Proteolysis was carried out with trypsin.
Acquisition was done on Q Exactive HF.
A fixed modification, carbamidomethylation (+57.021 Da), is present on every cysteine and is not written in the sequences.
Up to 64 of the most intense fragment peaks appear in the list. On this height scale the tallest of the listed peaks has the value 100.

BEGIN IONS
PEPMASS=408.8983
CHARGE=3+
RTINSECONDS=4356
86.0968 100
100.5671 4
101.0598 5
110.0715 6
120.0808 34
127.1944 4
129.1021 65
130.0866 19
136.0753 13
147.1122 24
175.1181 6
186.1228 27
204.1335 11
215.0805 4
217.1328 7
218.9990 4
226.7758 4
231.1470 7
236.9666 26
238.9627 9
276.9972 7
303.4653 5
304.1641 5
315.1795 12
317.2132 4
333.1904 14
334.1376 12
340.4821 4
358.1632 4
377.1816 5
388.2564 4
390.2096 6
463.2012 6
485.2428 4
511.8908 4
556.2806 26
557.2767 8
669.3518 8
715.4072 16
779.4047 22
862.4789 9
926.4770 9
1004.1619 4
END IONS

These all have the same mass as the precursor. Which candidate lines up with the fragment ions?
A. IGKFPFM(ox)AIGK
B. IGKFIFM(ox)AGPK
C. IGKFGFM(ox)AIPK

(A)
Matching the b and y ions to the spectrum gives 7 for A, 4 for B and 4 for C.

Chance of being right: 99%
Identified fragments: 86.0968: immonium L/I | 120.0808: immonium F | 129.1021: y1-H2O | 130.0866: y1-NH3 | 147.1122: y1 | 186.1228: y2-H2O | 204.1335: y2 | 317.2132: y3 | 333.1904: internal GKF | 388.2564: y4 | 390.2096: y7 2+ | 463.2012: internal PFM(ox)A | 715.4072: y7-CH4SO | 779.4047: y7 | 862.4789: y8-CH4SO | 926.4770: y8